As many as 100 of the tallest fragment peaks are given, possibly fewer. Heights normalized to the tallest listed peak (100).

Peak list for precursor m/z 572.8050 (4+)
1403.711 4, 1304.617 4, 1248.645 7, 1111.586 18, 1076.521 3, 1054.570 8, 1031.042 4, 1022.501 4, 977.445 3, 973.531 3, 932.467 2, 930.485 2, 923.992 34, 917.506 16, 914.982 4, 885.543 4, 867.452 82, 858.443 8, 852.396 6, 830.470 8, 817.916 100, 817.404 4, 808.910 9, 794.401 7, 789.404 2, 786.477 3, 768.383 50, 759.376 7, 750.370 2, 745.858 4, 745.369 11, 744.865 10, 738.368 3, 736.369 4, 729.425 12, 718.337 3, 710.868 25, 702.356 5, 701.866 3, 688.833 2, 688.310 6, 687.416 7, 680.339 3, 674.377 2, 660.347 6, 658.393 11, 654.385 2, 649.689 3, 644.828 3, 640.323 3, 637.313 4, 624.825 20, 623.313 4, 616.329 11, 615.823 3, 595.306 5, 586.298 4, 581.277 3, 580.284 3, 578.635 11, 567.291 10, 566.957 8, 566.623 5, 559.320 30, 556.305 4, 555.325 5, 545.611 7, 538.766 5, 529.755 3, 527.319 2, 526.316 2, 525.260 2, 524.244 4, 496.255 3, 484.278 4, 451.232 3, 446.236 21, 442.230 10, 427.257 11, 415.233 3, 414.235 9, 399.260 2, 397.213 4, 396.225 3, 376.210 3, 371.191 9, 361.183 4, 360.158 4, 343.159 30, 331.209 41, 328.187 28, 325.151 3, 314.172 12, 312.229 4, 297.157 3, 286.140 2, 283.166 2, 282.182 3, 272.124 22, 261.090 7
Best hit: AGVDVIVVDTAHGHSTAVLDGVR - 0.99
Modified residues: none
Molecular formula: C98H162N30O33
Calculated monoisotopic mass: 2287.1921 Da
Error: -0.5 ppm
Cleavages seen: 18 of 22
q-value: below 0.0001
Protein: Inosine-5'-monophosphate dehydrogenase (guaB, A0AAE6G7N4)
Protein's organism: Myxococcus xanthus
What each peak is:
int. GVD	272.124
int. LDG	286.140
int. VIV	312.229
int. VDV	314.172
b4-H2O	325.151
int. DVI	328.187
y3	331.209
b4	343.159
int. GVDV	371.191
a5	414.235
int. VDVI	427.257
b5	442.230
y4	446.236
y16^3	545.611
y5	559.320
y17^3	578.635
y12-H2O^2	615.823
y18^3	616.329
y12^2	624.825
b7	654.385
y6	658.393
y13^2	660.347
y14-H2O^2	701.866
y14-NH3^2	702.356
y14^2	710.868
y7	729.425
y15-H2O^2	759.376
y15^2	768.383
y16-H2O^2	808.910
y16^2	817.916
y8	830.470
y17-H2O^2	858.443
y17^2	867.452
y18-H2O^2	914.982
y9	917.506
y18^2	923.992
y19^2	973.531
y20^2	1031.042
y10	1054.570
y11	1111.586
y12	1248.645
y14-NH3	1403.711
Probable co-eluting peptide: KVISEHGLNTWFER (3+, m/z 572.63): y3 451.232, y4 637.313, y6 852.396, y8 1022.501

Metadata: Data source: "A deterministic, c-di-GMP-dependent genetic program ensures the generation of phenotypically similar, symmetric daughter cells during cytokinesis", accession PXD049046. Species: Myxococcus xanthus. Experimental condition: material: cells; treatment: biotin 100 µM and cephalexin 35 µg/ml; time: 4 h; medium: 1% CTT liquid medium; extract: streptavidin enrichment of biotinylated proteins, on-bead tryptic digest. Digestion of the proteins employed trypsin. Data were collected with HCD fragmentation on Orbitrap Exploris 480.